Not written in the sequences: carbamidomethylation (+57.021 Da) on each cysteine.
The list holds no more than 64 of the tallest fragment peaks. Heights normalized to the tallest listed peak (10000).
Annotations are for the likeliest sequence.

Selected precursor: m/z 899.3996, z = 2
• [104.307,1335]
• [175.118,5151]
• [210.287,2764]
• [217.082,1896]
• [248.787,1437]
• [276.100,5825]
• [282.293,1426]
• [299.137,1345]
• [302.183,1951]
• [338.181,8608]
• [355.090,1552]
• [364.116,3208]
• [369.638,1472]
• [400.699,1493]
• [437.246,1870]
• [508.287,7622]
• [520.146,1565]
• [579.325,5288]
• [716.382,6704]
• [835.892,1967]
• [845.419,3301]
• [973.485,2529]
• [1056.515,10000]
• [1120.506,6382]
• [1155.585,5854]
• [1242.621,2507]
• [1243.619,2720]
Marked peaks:
175.118: y1
217.082: b2
276.100: int M[Oxidation]Q
338.181: y2
364.116: b3
437.246: y3
508.287: y4
579.325: y5
716.382: y6
845.419: y7
973.485: y8
1056.515: y9-CH4SO
1120.506: y9
1155.585: y10-CH4SO
1242.621: y11-CH4SO
1243.619: y11-CH4SO isotope
Hits: {"SEM[Oxidation]QSVM[Oxidation]QEHAAVYR": "99%"}
Chemical formula: C73H116N22O27S2
Theoretical neutral mass: 1796.7822 Da
Protein match: succinate dehydrogenase (PTTT1_LOCUS43282, A0A8J9SUC5)
Residues: 156-170
Taxon: Phaeodactylum tricornutum
Residues whose order the peaks leave open: S1-E2, Q4-V6

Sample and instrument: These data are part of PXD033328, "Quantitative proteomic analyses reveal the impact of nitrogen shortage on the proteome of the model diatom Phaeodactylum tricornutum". Sample species: Phaeodactylum tricornutum. Digestion of the proteins employed trypsin. Spectra were recorded on Q Exactive HF using HCD fragmentation.